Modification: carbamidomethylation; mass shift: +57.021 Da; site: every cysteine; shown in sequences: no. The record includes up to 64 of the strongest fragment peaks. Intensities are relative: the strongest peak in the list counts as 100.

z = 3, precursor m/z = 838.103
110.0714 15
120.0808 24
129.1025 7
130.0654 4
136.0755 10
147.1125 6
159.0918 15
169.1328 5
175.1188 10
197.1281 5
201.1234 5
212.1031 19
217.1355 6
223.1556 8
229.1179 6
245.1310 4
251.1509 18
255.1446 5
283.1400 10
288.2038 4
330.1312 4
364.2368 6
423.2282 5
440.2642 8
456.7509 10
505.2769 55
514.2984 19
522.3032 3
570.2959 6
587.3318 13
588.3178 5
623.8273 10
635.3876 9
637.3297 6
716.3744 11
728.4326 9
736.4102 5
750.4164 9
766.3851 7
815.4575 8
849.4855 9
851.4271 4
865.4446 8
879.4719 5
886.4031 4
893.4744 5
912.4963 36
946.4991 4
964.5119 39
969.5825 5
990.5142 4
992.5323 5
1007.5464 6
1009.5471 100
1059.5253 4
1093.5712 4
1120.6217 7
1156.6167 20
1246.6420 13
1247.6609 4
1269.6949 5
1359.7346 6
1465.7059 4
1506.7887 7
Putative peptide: HLSDAIVEVEEAVIQIHDPELR - high
Formula: C110H178N30O37
Calculated monoisotopic mass: 2511.2969 Da
Explained intensity: 25%
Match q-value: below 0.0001
Source protein: AVL9 cell migration associated (AVL9, A0A5F9DH47)
Protein's organism: Oryctolagus cuniculus
Residues whose order the peaks leave open: H1-L2, S3-I6, E11-V13, H17-D18, P19-E20
Fragment matches: 110.0714 = immonium H | 175.1188 = y1 | 223.1556 = a2 | 251.1509 = b2 | 288.2038 = y2 | 330.1312 = int EEA | 514.2984 = y4 | 637.3297 = b6 | 736.4102 = b7 | 766.3851 = y6 | 865.4446 = b8 | 879.4719 = y7 | 946.4991 = b9-H2O | 964.5119 = b9 | 990.5142 = y8-NH3 | 1007.5464 = y8 | 1093.5712 = b10 | 1120.6217 = y9

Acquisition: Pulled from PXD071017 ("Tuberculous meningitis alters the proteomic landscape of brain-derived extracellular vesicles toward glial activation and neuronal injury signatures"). Sample from Oryctolagus cuniculus. Conditions of this sample: material: brain-derived extracellular vesicles. Proteins were proteolysed with trypsin. Analysis was carried out on Orbitrap Exploris 240.